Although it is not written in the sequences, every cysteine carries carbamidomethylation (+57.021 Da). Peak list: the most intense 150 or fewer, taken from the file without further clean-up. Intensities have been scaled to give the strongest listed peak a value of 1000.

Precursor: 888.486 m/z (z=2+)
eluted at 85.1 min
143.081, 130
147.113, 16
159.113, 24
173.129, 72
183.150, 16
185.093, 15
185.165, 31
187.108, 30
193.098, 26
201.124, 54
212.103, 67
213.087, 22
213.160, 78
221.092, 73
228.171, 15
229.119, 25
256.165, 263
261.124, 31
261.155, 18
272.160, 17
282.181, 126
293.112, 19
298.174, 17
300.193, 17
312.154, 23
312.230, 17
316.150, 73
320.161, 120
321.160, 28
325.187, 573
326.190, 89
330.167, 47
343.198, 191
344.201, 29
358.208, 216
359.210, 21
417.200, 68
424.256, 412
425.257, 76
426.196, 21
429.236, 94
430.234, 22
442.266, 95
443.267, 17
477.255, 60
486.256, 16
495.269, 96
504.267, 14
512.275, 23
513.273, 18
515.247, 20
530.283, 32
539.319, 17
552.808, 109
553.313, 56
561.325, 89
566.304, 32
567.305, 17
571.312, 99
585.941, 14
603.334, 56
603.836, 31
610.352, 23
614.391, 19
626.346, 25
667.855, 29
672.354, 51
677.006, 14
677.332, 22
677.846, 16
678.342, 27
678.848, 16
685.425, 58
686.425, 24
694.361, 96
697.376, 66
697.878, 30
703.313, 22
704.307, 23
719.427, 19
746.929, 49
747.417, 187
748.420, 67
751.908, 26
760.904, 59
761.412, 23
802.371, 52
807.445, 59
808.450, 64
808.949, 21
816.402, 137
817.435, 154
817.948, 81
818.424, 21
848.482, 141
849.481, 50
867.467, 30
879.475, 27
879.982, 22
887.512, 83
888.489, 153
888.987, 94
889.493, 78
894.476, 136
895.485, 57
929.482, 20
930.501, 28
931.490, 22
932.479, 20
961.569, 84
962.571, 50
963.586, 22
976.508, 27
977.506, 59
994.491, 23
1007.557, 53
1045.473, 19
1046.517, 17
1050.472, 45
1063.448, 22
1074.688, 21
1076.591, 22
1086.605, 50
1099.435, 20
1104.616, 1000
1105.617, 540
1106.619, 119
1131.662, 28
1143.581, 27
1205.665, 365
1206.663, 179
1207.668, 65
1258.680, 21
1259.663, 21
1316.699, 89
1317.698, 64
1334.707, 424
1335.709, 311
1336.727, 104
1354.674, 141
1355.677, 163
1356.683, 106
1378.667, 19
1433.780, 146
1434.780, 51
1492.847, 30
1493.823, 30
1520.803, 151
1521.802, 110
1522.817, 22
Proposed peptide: [Carbamyl]-VLSVETPLSIQAHPNK (very high, 99%)
Modifications: carbamylation on the N-terminus
Share of listed intensity explained: 71%
Source protein: Mannose-6-phosphate isomerase (MPI, P34949)
Protein positions: 100-115
Taxon: Homo sapiens
Annotation:
- y1, 147.113
- y2, 261.155
- y3, 358.208
- y4, 495.269
- y5, 566.304
- y6, 694.361
- y7, 807.445
- y8, 894.476
- y9, 1007.557
- y10, 1104.616
- y10++, 552.808
- y11, 1205.665
- y11++, 603.334
- y12, 1334.707
- y12++, 667.855
- y13, 1433.780
- y14, 1520.803
- y14++, 760.904
- b1, 143.081
- b2, 256.165
- b3, 343.198
- b4, 442.266
- b5, 571.312
- b6, 672.354
- y4-H2O, 477.255
- y6-NH3, 677.332
- y10-H2O, 1086.605
- y12-H2O, 1316.699
- y14-H2O++, 751.908
- y15-H2O++, 808.450
- b3-H2O, 325.187
- b4-H2O, 424.256
- a2, 228.171
- precursor-H2O++, 879.475
- precursor++, 888.489
- internal-SV-CO, 159.113
- internal-LS-CO, 173.129
- internal-SV, 187.108
- internal-LS, 201.124
- internal-PN, 212.103
- internal-VE, 229.119
- internal-LSV-H2O, 282.181
- internal-PLS, 298.174
- internal-LSV, 300.193
- internal-VET-H2O, 312.154
- internal-SVE, 316.150
- internal-VET, 330.167
- internal-SVET, 417.200
- internal-LSVE, 429.236
- internal-PLSIQ, 539.319
- internal-PLSIQA, 610.352
- b3-H2O isotope, 326.190
- b3 isotope, 344.201
- y3 isotope, 359.210
- b4-H2O isotope, 425.257
- b4 isotope, 443.267
- y10++ isotope, 553.313
- y5 isotope, 567.305
- y11++ isotope, 603.836
- y14++ isotope, 761.412
- y15-H2O++ isotope, 808.949
- precursor-H2O++ isotope, 879.982
- precursor++ isotope, 888.987
- precursor++ 2nd isotope, 889.493
- y8 isotope, 895.485
- y10 isotope, 1105.617
- y10 2nd isotope, 1106.619
- y11 isotope, 1206.663
- y11 2nd isotope, 1207.668
- y12-H2O isotope, 1317.698
- y12 isotope, 1335.709
- y13 isotope, 1434.780
- y14 isotope, 1521.802
- y14 2nd isotope, 1522.817

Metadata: Taxonomy: Homo sapiens. Sample conditions: strain: NB4; material: cells; medium: RPMI-1640; method: label-free nanoLC-MS/MS, Q Exactive, Top10 HCD. The proteins were cleaved with trypsin. Fragmentation by HCD.